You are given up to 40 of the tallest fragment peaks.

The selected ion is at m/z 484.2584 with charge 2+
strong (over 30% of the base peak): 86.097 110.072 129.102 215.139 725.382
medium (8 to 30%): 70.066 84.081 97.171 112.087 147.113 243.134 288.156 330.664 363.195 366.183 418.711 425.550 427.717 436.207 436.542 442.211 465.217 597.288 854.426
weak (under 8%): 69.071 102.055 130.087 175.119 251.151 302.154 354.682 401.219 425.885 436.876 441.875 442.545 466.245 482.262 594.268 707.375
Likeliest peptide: IEKDFSTK (0.99)
Mass error: +0.0 ppm
Explained intensity: 62%
Bond coverage: 5 of 7
Protein: Inositol hexakisphosphate and diphosphoinositol-pentakisphosphate kinase (l(1)G0196, Q9VR59)
Residues: 735-742
Organism: Drosophila melanogaster
Order not fixed by the main ion series: F5-T7
Peak labels: [(84.08, "K-NH3 immonium"), (86.10, "L/I immonium"), (102.06, "E immonium"), (129.10, "y1-H2O+"), (130.09, "y1-NH3+"), (147.11, "y1+"), (215.14, "a2+"), (243.13, "b2+"), (354.68, "y6-NH3++"), (363.20, "y6++"), (418.71, "y7-H2O++"), (427.72, "y7++"), (482.26, "y4+"), (597.29, "y5+"), (707.38, "y6-H2O+"), (725.38, "y6+"), (854.43, "y7+")]

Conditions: The sample was prepared from Drosophila melanogaster. Proteolysis: trypsin. The measurements used Q Exactive Plus as the mass spectrometer and HCD for fragmentation.